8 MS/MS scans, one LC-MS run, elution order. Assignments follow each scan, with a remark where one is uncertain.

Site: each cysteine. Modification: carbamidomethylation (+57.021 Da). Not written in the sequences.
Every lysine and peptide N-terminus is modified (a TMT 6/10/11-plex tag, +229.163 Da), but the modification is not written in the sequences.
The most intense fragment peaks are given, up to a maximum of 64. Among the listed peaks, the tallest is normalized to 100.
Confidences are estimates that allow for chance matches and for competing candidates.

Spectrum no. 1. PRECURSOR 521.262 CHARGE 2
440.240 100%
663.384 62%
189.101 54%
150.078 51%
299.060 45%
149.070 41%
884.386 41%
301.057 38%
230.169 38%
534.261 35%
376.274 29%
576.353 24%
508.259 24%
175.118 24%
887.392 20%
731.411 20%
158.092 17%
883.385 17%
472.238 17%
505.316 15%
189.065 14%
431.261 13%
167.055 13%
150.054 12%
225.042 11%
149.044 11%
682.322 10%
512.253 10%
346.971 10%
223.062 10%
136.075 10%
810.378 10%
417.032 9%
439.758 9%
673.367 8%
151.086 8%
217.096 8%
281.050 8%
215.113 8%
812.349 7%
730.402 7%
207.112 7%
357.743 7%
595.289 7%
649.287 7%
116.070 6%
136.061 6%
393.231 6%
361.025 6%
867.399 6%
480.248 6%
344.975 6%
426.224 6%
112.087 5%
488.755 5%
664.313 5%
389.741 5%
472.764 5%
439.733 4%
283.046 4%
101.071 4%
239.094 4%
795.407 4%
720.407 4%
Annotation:
y1 175.118
y5 534.261
y6 649.287
b1 393.231
b2 508.259
b3 595.289
b4 682.322
b5 810.378
b6 867.399
y1-NH3 158.092
y2-NH3 215.113
b4-H2O 664.313
parent-H2O(2+) 512.253
imm Q 101.071
imm R-NH3 112.087
imm Y 136.075
cleaved tag 230.169
Call: YDSSQGR
Reliability: good, 90%
Alternative assignments: n/a
Modifications: only the fixed ones; Molecular formula: C40[13C]4H69N12[15N]O16; Monoisotopic mass: 1040.5090 Da; Bond coverage: 6 of 6; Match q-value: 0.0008; From protein: Glyceraldehyde-3-phosphate dehydrogenase (gap, O52631); Residues the ladder does not order: none

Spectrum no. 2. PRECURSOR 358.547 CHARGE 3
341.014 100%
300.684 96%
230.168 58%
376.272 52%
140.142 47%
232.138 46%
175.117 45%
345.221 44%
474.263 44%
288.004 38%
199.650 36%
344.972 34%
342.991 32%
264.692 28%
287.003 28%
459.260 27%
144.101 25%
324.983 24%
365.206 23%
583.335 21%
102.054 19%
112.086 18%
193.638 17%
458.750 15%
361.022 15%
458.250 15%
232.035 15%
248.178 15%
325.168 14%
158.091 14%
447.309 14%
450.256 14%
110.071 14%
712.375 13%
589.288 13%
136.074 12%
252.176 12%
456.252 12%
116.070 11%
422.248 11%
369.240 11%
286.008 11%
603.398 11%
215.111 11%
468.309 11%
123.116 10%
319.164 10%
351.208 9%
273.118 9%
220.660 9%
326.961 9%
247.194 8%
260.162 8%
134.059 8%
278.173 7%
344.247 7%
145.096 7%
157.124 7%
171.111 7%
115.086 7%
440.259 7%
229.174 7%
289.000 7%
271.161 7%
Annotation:
y1 175.117
y2 232.138
y3 345.221
y4 474.263
y5 589.288
b1(2+) 193.638
b3(2+) 300.684
b4(2+) 365.206
b6(2+) 450.256
y1-NH3 158.091
y2-NH3 215.111
y4-H2O 456.252
b2-NH3 468.309
b3-NH3 583.335
b4-NH3 712.375
imm E 102.054
imm R-NH3 112.086
cleaved tag 230.168
Call: RVDELGR
Reliability: firm, 98%
Alternative assignments: n/a
Modifications: only the fixed ones; Molecular formula: C42[13C]4H81N14[15N]O14; Monoisotopic mass: 1072.6192 Da; Bond coverage: 6 of 6; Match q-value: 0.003; From protein: Transition state regulatory protein AbrB (abrB, Q97D34); Residues the ladder does not order: none

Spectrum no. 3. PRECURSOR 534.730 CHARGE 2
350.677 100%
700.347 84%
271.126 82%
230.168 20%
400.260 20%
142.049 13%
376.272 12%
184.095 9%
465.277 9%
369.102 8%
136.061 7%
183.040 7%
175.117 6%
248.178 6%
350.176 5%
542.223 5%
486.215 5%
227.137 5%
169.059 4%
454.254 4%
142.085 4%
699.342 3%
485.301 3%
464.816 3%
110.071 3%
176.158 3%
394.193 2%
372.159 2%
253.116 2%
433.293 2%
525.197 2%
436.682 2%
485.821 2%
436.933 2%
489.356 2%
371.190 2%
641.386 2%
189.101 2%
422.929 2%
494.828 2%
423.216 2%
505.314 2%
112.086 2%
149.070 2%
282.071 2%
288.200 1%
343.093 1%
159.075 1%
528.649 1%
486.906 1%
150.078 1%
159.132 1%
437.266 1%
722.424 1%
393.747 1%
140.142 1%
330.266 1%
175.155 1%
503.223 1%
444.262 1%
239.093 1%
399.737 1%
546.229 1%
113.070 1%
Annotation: no ion series assigned
Call: no reliable match

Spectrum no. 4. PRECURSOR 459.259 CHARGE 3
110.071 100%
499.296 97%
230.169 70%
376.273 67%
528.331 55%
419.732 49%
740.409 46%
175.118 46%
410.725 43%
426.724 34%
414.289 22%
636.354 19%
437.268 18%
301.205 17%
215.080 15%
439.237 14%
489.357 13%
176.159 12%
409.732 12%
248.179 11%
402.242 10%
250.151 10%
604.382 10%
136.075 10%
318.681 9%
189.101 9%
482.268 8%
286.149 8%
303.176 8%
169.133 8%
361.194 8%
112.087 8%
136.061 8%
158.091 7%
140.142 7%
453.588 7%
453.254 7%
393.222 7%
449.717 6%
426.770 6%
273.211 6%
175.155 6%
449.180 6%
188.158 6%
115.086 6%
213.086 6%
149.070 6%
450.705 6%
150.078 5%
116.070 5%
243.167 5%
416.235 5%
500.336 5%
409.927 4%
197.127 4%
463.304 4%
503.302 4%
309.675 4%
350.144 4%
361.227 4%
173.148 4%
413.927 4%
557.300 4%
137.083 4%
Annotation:
y1 175.118
y2 303.176
y3 402.242
y4 499.296
y4(2+) 250.151
y5 636.354
y5(2+) 318.681
b1 301.205
b2 414.289
b3 528.331
b5 740.409
b6(2+) 439.237
y1-NH3 158.091
y2-NH3 286.149
y4-NH3 482.268
a1 273.211
a3 500.336
parent-H2O(3+) 453.254
int(PV-CO) 169.133
int(PV) 197.127
int(PD) 213.086
int(PDH) 350.144
imm H 110.071
imm R-NH3 112.087
cleaved tag 230.169
parent-H2O(3+) isotope 453.588
Call: ALNPDHPVQR
Reliability: firm, 98%
Alternative assignments: n/a
Modifications: only the fixed ones; Molecular formula: C57[13C]4H99N18[15N]O17; Monoisotopic mass: 1374.7571 Da; Bond coverage: 8 of 9; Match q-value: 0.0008; From protein: Pyruvate:ferredoxin oxidoreductase (CA_C2229, Q97GY6); Residues the ladder does not order: P4-D5

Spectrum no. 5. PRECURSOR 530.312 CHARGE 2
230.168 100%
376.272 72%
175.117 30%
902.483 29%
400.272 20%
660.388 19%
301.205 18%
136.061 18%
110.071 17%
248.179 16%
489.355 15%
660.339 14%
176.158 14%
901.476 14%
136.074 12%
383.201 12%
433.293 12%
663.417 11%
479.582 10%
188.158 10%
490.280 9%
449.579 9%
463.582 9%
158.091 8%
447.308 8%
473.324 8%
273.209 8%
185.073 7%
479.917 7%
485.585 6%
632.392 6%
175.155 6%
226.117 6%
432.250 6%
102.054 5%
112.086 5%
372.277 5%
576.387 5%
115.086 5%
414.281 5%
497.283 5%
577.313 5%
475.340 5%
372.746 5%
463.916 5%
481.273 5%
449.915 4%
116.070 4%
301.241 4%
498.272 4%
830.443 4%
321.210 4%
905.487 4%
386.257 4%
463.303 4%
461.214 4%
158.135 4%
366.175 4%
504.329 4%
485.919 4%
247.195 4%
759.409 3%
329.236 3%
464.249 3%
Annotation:
y1 175.117
y5 660.339
y6 759.409
b1 301.205
b2 400.272
b4 660.388
y1-NH3 158.091
y3-NH3 383.201
a1 273.209
a2 372.277
a4 632.392
imm R-NH3 112.086
imm Y 136.074
cleaved tag 230.168
Call: AVPYPQR
Reliability: tentative, 50%
Alternative assignments: n/a

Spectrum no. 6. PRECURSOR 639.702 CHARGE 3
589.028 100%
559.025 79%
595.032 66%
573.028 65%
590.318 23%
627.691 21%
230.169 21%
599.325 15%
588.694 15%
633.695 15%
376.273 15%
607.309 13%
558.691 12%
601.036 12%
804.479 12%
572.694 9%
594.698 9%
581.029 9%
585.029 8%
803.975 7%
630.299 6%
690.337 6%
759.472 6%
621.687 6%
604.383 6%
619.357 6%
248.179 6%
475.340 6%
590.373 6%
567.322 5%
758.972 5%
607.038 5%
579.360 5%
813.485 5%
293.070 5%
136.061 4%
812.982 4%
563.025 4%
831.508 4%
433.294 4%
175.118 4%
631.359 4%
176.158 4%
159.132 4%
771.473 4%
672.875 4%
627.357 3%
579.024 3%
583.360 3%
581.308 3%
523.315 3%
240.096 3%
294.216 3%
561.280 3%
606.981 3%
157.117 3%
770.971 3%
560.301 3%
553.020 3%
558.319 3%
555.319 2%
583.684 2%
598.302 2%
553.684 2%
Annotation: no ion series assigned
Call: unidentified

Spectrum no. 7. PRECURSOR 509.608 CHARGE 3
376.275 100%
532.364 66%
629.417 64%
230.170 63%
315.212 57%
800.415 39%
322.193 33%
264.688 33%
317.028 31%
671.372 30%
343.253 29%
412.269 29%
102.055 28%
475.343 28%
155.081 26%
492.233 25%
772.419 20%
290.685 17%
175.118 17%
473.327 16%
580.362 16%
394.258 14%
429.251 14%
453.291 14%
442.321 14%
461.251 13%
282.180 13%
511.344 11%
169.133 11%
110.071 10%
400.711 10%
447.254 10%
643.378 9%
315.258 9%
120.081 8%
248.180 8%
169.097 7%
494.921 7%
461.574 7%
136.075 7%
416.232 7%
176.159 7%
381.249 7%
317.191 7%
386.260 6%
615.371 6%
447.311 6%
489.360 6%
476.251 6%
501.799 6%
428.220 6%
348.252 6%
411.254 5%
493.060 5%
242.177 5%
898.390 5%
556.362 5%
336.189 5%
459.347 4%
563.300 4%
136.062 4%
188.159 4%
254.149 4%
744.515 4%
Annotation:
y1 376.275
y2 475.343
y3 532.364
y4 629.417
y4(2+) 315.212
b1 343.253
b2 442.321
b5 898.390
b3-H3PO4 511.344
b4-H3PO4 671.372
b5-H3PO4 800.415
a1 315.258
int(PG) 155.081
int(PGV) 254.149
imm E 102.055
cleaved tag 230.170
Call: IVS[Phospho]CEPGVK
Reliability: firm, 99%
Alternative assignments: n/a
Modifications: phosphorylation on S3; Molecular formula: C58[13C]8H114N13[15N]2O21PS; Monoisotopic mass: 1525.7981 Da; Bond coverage: 6 of 8; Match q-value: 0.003; From protein: Elongation factor P (efp, Q97HB8); Residues the ladder does not order: S3-E5

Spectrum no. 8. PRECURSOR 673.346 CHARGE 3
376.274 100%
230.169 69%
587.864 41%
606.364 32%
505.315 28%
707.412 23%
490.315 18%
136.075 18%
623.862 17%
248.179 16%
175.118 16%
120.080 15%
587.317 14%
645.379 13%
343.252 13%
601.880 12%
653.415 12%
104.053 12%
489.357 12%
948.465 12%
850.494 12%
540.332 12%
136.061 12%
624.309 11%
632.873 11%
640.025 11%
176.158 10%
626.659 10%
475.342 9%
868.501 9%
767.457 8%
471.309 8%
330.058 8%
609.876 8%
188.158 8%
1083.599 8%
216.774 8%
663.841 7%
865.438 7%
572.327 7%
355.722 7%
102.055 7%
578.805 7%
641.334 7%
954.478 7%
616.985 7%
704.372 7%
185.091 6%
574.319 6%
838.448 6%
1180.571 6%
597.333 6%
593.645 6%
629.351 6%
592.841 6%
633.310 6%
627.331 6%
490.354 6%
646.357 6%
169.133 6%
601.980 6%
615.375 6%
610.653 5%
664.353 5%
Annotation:
y1 376.274
y2 505.315
y3 606.364
y4 707.412
y5 838.448
b1 343.252
b2 471.309
b6 865.438
b9 1180.571
b3-H3PO4 540.332
b4-H3PO4 653.415
b6-H3PO4 767.457
b7-H3PO4 868.501
b7-H2O 948.465
imm E 102.055
imm M 104.053
cleaved tag 230.169
Call: IQS[Phospho]LGGTVDMTTEK
Reliability: firm, 99%
Alternative assignments: n/a
Modifications: phosphorylation on S3; Molecular formula: C77[13C]8H147N18[15N]2O31PS; Monoisotopic mass: 2017.0209 Da; Bond coverage: 8 of 13; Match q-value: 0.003; From protein: Chemotaxis protein CheA (cheA, Q97GZ5); Residues the ladder does not order: S3-G6, T7-D9

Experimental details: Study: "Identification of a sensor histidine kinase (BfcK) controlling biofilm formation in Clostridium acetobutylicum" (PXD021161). Sample organism: Clostridium acetobutylicum. The sample: medium: P2 fermentation medium. Proteins were proteolysed with trypsin. Fragmentation by HCD; spectra measured on Q Exactive.